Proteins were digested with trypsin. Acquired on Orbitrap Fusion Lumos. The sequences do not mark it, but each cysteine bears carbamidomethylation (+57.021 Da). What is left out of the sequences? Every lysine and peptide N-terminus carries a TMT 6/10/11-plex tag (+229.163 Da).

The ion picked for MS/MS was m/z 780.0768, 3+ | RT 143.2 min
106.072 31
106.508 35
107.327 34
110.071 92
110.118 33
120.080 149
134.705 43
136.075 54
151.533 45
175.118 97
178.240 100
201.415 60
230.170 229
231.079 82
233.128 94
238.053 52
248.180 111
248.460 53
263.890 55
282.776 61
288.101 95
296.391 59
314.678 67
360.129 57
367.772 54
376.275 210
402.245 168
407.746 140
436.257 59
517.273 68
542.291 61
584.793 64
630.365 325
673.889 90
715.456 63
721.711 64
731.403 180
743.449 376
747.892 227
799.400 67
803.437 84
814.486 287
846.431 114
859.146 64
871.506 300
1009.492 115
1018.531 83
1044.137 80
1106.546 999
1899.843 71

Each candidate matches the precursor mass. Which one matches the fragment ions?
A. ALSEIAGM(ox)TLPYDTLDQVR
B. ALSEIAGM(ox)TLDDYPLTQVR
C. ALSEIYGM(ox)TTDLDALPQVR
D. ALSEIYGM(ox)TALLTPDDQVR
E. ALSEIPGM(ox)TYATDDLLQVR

Candidate A. Series b and y, matched ions: 11 for A, 8 for B, 4 for C, 5 for D and 4 for E.

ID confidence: very high, 99%
Ion assignments: 136.075 imm. Y, 175.118 y1, 230.170 whole tag, 402.245 y3, 517.273 y4, 630.365 b4, 715.456 a5, 731.403 y6, 743.449 b5, 814.486 b6, 846.431 y7, 871.506 b7, 1009.492 y8, 1106.546 y9